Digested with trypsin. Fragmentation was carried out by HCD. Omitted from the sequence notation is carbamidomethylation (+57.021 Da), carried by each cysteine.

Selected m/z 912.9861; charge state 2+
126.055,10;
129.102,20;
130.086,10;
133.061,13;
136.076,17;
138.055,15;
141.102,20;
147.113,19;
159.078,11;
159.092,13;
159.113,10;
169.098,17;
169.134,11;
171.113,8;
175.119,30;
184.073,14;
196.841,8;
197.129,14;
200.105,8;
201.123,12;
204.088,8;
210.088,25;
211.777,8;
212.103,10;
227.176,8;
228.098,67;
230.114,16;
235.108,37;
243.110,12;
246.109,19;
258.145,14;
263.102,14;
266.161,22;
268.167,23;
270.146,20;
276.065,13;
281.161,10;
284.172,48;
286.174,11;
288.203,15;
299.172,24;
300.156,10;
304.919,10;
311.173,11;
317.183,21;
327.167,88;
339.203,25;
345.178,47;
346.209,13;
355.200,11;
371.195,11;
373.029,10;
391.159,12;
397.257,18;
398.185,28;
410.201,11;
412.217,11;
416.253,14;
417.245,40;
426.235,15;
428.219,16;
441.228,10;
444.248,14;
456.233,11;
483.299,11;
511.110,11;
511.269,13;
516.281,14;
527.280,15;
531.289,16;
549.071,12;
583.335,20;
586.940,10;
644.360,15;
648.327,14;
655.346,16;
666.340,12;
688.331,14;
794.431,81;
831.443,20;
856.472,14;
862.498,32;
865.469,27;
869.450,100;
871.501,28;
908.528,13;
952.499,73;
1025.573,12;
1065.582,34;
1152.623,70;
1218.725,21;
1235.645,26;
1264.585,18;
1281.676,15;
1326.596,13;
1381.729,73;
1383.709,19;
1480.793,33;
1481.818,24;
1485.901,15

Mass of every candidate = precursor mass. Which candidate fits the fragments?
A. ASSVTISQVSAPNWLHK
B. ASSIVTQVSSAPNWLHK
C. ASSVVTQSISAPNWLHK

Candidate C. Matching the b and y ions to the spectrum gives 11 for A, 9 for B and 15 for C.

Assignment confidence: 0.99
Fragment annotation: [(129.102, "y1-18"), (130.086, "y1-17"), (147.113, "y1"), (159.078, "b2"), (159.092, "imm(W)"), (228.098, "b3-18"), (246.109, "b3"), (266.161, "y2-18"), (268.167, "int SVV-18"), (284.172, "y2"), (286.174, "int SVV"), (317.183, "a4"), (327.167, "b4-18"), (345.178, "b4"), (397.257, "y3"), (398.185, "int PNW"), (416.253, "a5"), (426.235, "b5-18"), (444.248, "b5"), (511.269, "int PNWL"), (527.280, "b6-18"), (583.335, "y4"), (648.327, "int PNWLH"), (655.346, "b7-18"), (794.431, "y6"), (865.469, "y7"), (952.499, "y8"), (1065.582, "y9"), (1152.623, "y10"), (1381.729, "y12"), (1480.793, "y13")]